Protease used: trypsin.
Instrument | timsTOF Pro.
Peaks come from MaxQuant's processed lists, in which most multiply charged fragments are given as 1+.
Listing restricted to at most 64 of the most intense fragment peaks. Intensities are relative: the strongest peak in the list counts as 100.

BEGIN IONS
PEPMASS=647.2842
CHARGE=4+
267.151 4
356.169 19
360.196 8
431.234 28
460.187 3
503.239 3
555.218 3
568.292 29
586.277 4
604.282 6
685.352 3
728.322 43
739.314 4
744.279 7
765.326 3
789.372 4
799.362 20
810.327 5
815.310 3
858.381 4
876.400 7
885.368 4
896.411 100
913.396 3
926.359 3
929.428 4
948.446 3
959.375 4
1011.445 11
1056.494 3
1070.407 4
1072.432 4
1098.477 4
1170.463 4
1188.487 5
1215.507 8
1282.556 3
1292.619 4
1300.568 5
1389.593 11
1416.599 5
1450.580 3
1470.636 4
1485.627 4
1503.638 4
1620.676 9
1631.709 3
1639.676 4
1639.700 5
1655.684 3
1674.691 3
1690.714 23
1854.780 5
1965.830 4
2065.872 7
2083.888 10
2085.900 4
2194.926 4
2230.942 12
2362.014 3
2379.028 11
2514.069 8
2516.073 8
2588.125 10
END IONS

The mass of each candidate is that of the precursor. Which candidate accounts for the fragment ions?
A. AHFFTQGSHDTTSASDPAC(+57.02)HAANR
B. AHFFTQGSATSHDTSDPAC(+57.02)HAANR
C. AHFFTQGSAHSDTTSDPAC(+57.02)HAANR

It's C: AHFFTQGSAHSDTTSDPAC(+57.02)HAANR. Matched b and y ion counts: 17 for A, 18 for B and 20 for C.

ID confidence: near certain
Annotation:
360.196,y3+
431.234,y4+
568.292,y5+
728.322,y6+
799.362,y7+
896.411,y8+
1011.445,y9+
1098.477,y10+
1300.568,y12+
1639.700,y15+
1854.780,y18+
2083.888,y20+
2230.942,y21+
356.169,b3+
503.239,b4+
604.282,b5+
789.372,b7+
876.400,b8+
586.277,b11++
1690.714,b16+
1282.556,y12-H2O+
1485.627,y14-NH3+
1965.830,y19-NH3+
2065.872,y20-H2O+
858.381,b8-H2O+
929.428,b9-H2O+
1470.636,b14-H2O+
885.368,b17-H2O++